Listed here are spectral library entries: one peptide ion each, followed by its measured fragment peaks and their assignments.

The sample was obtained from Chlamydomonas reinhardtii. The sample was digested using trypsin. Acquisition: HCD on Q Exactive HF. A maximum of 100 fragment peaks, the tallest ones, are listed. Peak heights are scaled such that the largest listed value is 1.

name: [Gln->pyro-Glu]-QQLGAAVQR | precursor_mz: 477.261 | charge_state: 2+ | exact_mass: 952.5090
mass/charge,rel_int,annotation
145.049,0.02,
147.064,0.01,
153.023,0.01,
154.122,0.01,
155.081,0.01,
157.108,0.01,y1-H2O
158.092,0.02,y1-NH3
158.136,0.05,
159.065,0.02,
167.081,0.02,
171.112,0.08,LG internal
175.119,0.25,y1
177.111,0.01,
188.233,0.01,
191.091,0.01,
195.077,0.06,
197.129,0.02,
200.103,0.04,GAA internal
212.102,0.14,a2
216.123,0.01,
222.086,0.02,b2-H2O
223.070,0.03,b2-NH3
226.117,0.02,
228.133,0.03,VQ internal
240.069,0.02,
240.097,0.40,b2
242.149,0.03,QL internal
248.086,0.01,
262.127,0.03,
266.113,0.01,
268.140,0.03,
269.122,0.02,
270.144,0.01,
271.176,0.01,
285.164,0.01,y2-H2O
286.150,0.12,y2-NH3
298.083,0.01,
299.168,0.04,QLG internal
302.755,0.02,
303.177,0.18,y2
308.159,0.04,
313.184,0.02,LGAA internal
319.609,0.02,
325.185,0.10,a3
327.165,0.05,
331.259,0.01,
336.157,0.04,b3-NH3
346.122,0.04,
353.181,0.28,b3
365.180,0.01,
368.195,0.02,
379.195,0.02,
382.205,0.01,a4
385.218,0.03,y3-NH3
393.176,0.04,b4-NH3
402.245,0.25,y3
410.203,0.36,b4
413.194,0.02,
427.227,0.01,
436.165,0.03,
436.223,0.01,
445.173,0.05,
453.240,0.02,
456.253,0.03,y4-NH3
460.141,0.01,
473.282,0.66,y4
481.238,0.09,b5
544.319,0.27,y5
552.277,0.01,b6
584.315,0.05,y6-NH3
601.340,1.00,y6
601.433,0.01,
692.355,0.01,
708.298,0.01,
714.424,0.28,y7
954.787,0.01,
Chance of being right: 99%

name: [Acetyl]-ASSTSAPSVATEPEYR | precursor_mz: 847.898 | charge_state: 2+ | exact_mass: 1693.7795
mass/charge,rel_int,annotation
154.123,0.02,
158.136,0.01,
171.077,0.03,
175.119,0.06,y1
183.076,0.01,b2-H2O
185.093,0.02,PS internal
201.087,0.03,b2
213.326,0.07,
226.118,0.01,
240.098,0.03,
242.114,0.02,
252.097,0.06,
258.109,0.02,
266.149,0.02,PSV-H2O internal
270.108,0.16,b3-H2O
283.141,0.01,
284.160,0.01,PSV internal
288.119,0.06,b3
301.152,0.02,
311.136,0.02,
325.150,0.01,
327.130,0.03,
327.197,0.01,
329.144,0.01,
338.182,0.08,y2
343.158,0.01,SAPS internal
353.144,0.06,
355.197,0.02,APSV internal
371.155,0.18,b4-H2O
389.167,0.04,b4
398.169,0.02,
412.182,0.01,
414.170,0.01,
416.179,0.02,
422.169,0.03,
440.177,0.31,
440.243,0.02,
458.188,0.13,b5-H2O
483.248,0.01,
493.203,0.04,
511.211,0.04,
529.225,0.10,b6-H2O
547.248,0.04,y4-NH3
564.278,0.24,y4
567.276,0.02,
574.784,0.03,y10++
582.285,0.01,
585.287,0.01,PSVATE internal
598.305,0.01,
599.301,0.02,
606.327,0.01,
617.318,0.01,
644.277,0.01,
693.323,0.04,y5
700.411,0.02,
712.388,0.01,
783.428,0.04,
794.364,0.08,y6
803.423,0.02,
815.379,0.01,
865.404,0.18,y7
964.467,0.04,y8
985.550,0.02,
993.497,0.07,
1001.523,0.07,
1051.506,0.05,y9
1104.547,0.01,
1130.542,0.04,y10-H2O
1148.559,1.00,y10
1148.860,0.02,
1219.591,0.11,y11
1306.635,0.11,y12
1407.672,0.03,y13
Chance of being right: 99%

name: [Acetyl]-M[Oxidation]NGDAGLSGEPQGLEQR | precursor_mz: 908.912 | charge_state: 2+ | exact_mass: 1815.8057
mass/charge,rel_int,annotation
154.122,0.10,
161.093,0.05,
171.113,0.06,GL internal
172.071,0.09,NG internal
175.119,0.17,y1
190.053,0.35,b1
226.118,0.32,PQ internal
226.155,0.04,
242.148,0.04,AGL internal
249.090,0.06,
283.144,0.04,
287.098,0.21,NGD internal
302.737,0.07,
302.775,0.06,
303.178,0.18,y2
324.153,0.09,
327.166,0.04,
355.062,0.04,
358.134,0.10,NGDA internal
359.203,0.06,
361.117,0.12,b3
378.165,0.06,
380.118,0.03,
380.190,0.05,
398.130,0.04,
415.155,0.14,
432.218,0.10,y3
444.203,0.03,
451.263,0.05,
453.197,0.35,
459.115,0.09,b4-NH3
460.250,0.06,
474.198,0.08,
476.141,0.24,b4
479.259,0.11,
484.221,0.07,
502.228,0.07,
522.217,0.10,
528.238,0.06,
529.165,0.06,b5-H2O
530.156,0.06,b5-NH3
547.184,0.19,b5
580.236,0.05,
586.192,0.07,b6-H2O
587.174,0.06,b6-NH3
602.322,0.13,y5
604.201,0.23,b6
605.218,0.04,
645.330,0.09,
650.277,0.07,
652.383,0.05,
664.350,0.04,
693.310,0.04,
706.745,0.05,
709.331,0.16,
710.337,0.18,
711.327,0.10,
713.354,0.04,y6-NH3
721.317,0.18,
727.345,0.22,
728.345,0.29,
730.359,0.05,
757.279,0.05,
758.294,0.07,
793.379,0.06,
801.344,0.04,
810.423,0.04,y7-NH3
820.384,0.09,
821.379,0.09,
827.268,0.07,
827.435,1.00,y7
829.312,0.05,
830.326,0.08,
845.426,0.10,
865.518,0.11,
891.442,0.06,
892.415,0.05,
956.479,0.07,y8
975.444,0.04,
980.466,0.30,
981.469,0.33,
1013.500,0.37,y9
1088.472,0.06,
1100.298,0.05,
1100.535,0.68,y10
1213.602,0.15,y11
1270.369,0.04,
1270.642,0.35,y12
1271.625,0.18,
1341.653,0.13,y13
1456.669,0.06,
Chance of being right: 99%

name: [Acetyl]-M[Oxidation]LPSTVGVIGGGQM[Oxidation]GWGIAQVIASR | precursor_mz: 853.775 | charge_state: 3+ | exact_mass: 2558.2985
mass/charge,rel_int,annotation
154.122,0.33,
158.136,0.43,
159.091,0.10,imm(W)
162.057,0.05,a1
169.097,0.04,
175.119,0.15,y1
175.163,0.04,
185.093,0.05,PS internal
186.088,0.04,GQ internal
190.053,1.00,b1
200.139,0.12,QV-CO internal
211.145,0.04,LP internal
228.134,0.09,QV internal
241.154,0.06,
250.118,0.07,
256.166,0.04,VGV internal
262.150,0.15,y2
268.129,0.16,PST-H2O internal
272.176,0.04,
275.143,0.04,a2
286.141,0.05,PST internal
300.211,0.10,
303.137,0.23,b2
313.187,0.04,IAQ internal
316.243,0.04,
317.200,0.16,
327.204,0.04,GVIG internal
333.188,0.31,y3
339.203,0.06,
357.216,0.05,TVGV internal
367.196,0.10,
381.215,0.05,
385.210,0.06,PSTV internal
397.209,0.04,
400.187,0.09,b3
424.222,0.05,
429.253,0.13,
430.287,0.12,
442.230,0.08,PSTVG internal
446.272,0.23,y4
513.306,0.06,
523.288,0.05,
541.297,0.16,PSTVGV internal
542.307,0.07,y10-NH3++
545.341,0.15,y5
552.246,0.11,
558.295,0.20,
570.253,0.08,b5-H2O
571.841,0.04,
583.336,0.04,
585.378,0.04,
620.300,0.04,
636.367,0.05,
654.390,0.10,
662.273,0.04,
669.325,0.14,b6-H2O
673.400,0.18,y6
685.402,0.13,
699.432,0.07,
712.370,0.08,
713.383,0.04,
730.380,0.07,
733.378,0.05,
744.440,0.47,y7
753.372,0.04,
754.929,0.05,
756.393,0.04,
767.464,0.04,
775.361,0.04,
812.509,0.06,
825.453,0.04,
827.437,0.09,
845.458,0.04,
846.473,0.07,
857.525,0.13,y8
914.542,0.71,y9
940.519,0.11,
953.513,0.04,
957.543,0.15,
981.505,0.05,
999.509,0.05,
1066.584,0.04,
1094.590,0.08,
1100.618,0.14,y10
1111.612,0.07,
1112.609,0.09,
1128.606,0.04,
1129.607,0.11,
1157.644,0.31,y11
1159.625,0.05,
1240.684,0.07,y12-CH4SO
1256.710,0.04,
1271.637,0.04,
1304.678,0.06,y12
1539.800,0.13,y16-CH4SO
1546.780,0.04,y15
1603.801,0.16,y16
1652.886,0.05,y17-CH4SO
1716.869,0.07,y17
1717.880,0.08,y17 13C
Chance of being right: 99%